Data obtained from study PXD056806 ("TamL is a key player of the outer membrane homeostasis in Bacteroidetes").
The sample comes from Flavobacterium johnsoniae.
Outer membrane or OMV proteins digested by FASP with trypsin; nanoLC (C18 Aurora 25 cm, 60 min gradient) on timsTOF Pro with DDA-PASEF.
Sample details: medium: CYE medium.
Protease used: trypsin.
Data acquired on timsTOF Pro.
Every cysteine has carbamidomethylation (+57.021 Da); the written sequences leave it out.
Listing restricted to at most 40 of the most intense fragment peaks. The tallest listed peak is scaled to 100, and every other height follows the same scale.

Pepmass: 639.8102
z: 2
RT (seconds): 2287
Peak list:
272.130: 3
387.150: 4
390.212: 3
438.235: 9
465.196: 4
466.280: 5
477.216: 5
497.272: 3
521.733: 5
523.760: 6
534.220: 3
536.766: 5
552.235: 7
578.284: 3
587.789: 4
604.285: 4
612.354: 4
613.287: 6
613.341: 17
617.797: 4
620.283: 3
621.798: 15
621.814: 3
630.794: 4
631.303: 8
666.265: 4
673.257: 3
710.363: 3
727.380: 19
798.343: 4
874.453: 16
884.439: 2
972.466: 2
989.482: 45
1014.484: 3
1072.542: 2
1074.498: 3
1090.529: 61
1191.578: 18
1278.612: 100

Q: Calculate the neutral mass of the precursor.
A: Computed: 1277.606 Da. Method: (m/z − 1.00728) × 2.

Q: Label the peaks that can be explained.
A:
* 466.280 = y3
* 613.341 = y4
* 727.380 = y5
* 874.453 = y6
* 989.482 = y7
* 1090.529 = y8
* 1191.578 = y9
* 552.235 = b5
* 666.265 = b6
* 710.363 = y5-NH3
* 972.466 = y7-NH3
* 1072.542 = y8-H2O
* 536.766 = y8-H2O(2+)
* 587.789 = y9-NH3(2+)
* 387.150 = b4-H2O
* 534.220 = b5-H2O
* 630.794 = precursor-H2O(2+)
* 631.303 = precursor-NH3(2+)
* 1278.612 = precursor
* 390.212 = internal-NFK
* 465.196 = internal-TTDF

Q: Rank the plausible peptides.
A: STTDFNFKYR
How sure: 0.99

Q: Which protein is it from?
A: Type IX secretion system membrane protein, PorP/SprF family (SAMN05444388_108157, A0A1M5RI41), residues 259 to 268; number of other genes with the same peptide: 1.

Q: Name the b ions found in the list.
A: b5 and b6.

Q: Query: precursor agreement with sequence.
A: Error in ppm: +1.4 (calculated m/z 639.8093).